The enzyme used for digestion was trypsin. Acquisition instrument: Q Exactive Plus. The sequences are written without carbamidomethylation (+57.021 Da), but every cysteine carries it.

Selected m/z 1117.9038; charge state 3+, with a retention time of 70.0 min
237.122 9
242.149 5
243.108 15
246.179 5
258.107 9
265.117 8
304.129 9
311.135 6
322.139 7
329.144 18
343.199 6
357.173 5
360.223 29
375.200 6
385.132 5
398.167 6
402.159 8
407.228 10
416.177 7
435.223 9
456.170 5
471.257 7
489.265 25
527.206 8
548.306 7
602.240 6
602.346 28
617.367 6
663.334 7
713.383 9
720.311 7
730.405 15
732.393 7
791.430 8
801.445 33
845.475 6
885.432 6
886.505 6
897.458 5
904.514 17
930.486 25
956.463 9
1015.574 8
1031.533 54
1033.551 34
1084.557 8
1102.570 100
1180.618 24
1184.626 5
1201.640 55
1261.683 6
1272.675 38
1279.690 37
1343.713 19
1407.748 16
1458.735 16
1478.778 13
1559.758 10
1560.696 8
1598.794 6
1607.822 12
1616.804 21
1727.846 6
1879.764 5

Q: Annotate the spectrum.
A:
- y10, 1102.570
- y11, 1201.640
- y9, 1031.533
- y12, 1272.675
- b11, 1279.690
- b9, 1033.551
- y7, 801.445
- y3, 360.223
- y5, 602.346
- y4, 489.265
- y8, 930.486
- b10, 1180.618
- y16, 1616.804
- y13, 1343.713
- int QAE, 329.144
- b8, 904.514
- b12, 1407.748
- y14, 1458.735
- y6, 730.405
- b13, 1478.778
- b14, 1607.822
- a4, 407.228
- int EQ, 258.107
- y6-NH3, 713.383
- b4, 435.223
- a2, 237.122
- b3-H2O, 304.129
- b7, 791.430
- int QGTD, 402.159
- b2, 265.117
- y10-H2O, 1084.557
- b6, 663.334
- y4-H2O, 471.257
- b5, 548.306
- int EQGT, 416.177
- b3, 322.139
- int QAE-H2O, 311.135
- b8-H2O, 886.505
- int FVQ, 375.200
- y16-H2O, 1598.794
- y17-NH3, 1727.846
- y3-NH3, 343.199
- b11-H2O, 1261.683
- int LEN, 357.173
- y2, 246.179
- int QL, 242.149

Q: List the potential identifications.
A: YTGLLDKLEFVQAEQGTDAAVATEAQLENVK
Certainty: 99%

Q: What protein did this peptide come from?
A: Uncharacterized protein (PTTT1_LOCUS22169, A0A8J9X2B5), residues 134 to 164.